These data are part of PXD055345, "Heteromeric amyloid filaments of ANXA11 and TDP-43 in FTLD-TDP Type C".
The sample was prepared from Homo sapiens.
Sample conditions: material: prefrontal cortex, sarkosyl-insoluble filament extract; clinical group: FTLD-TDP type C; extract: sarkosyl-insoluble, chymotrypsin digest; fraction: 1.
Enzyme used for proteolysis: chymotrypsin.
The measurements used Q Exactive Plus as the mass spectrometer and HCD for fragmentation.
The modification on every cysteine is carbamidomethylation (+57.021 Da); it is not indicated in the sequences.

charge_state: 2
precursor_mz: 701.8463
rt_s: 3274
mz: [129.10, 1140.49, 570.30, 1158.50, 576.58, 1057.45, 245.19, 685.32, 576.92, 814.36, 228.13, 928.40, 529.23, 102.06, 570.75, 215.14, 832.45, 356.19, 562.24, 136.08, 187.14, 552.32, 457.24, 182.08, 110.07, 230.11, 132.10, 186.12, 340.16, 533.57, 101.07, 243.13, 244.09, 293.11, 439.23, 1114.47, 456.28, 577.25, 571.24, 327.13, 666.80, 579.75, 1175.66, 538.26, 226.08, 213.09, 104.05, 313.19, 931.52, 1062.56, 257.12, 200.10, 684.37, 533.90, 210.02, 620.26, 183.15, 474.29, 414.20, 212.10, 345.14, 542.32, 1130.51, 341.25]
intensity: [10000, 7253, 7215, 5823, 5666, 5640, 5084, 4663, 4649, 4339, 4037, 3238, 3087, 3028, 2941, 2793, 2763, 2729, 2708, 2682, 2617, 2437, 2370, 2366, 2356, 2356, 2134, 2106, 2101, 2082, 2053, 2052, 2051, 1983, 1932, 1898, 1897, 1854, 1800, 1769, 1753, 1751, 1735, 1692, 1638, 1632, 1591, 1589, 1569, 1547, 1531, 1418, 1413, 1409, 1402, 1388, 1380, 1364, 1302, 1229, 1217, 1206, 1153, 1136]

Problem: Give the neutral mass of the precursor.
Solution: 1401.678 Da, found by subtracting 1.00728 from the m/z and multiplying the difference by 2.

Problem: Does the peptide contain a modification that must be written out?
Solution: No modifications to list.

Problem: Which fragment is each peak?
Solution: [(132.10, "y1"), (245.19, "y2"), (414.20, "b3"), (570.30, "b5"), (685.32, "b6"), (814.36, "b7"), (928.40, "b8"), (1057.45, "b9"), (529.23, "b9++"), (1158.50, "b10"), (579.75, "b10++"), (1140.49, "b10-H2O"), (570.75, "b10-H2O++"), (571.24, "b10-NH3++"), (1130.51, "a10"), (327.13, "internal-NET-H2O"), (345.14, "internal-NET"), (101.07, "immonium Q"), (102.06, "immonium E")]

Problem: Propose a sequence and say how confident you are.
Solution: REQGVDENETLL, probability 0.99

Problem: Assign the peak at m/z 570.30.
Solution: Ion: b5. m/z: 570.30. Corresponds to the first 5 residues (REQGV), charge 1+.

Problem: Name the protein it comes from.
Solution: Talin-2 (TLN2, Q9Y4G6), residues 183 to 194.

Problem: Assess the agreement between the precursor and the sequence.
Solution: +3.2 ppm, based on a calculated m/z of 701.8441.

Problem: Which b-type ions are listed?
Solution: b3, b5, b6, b7, b8, b9 and b10.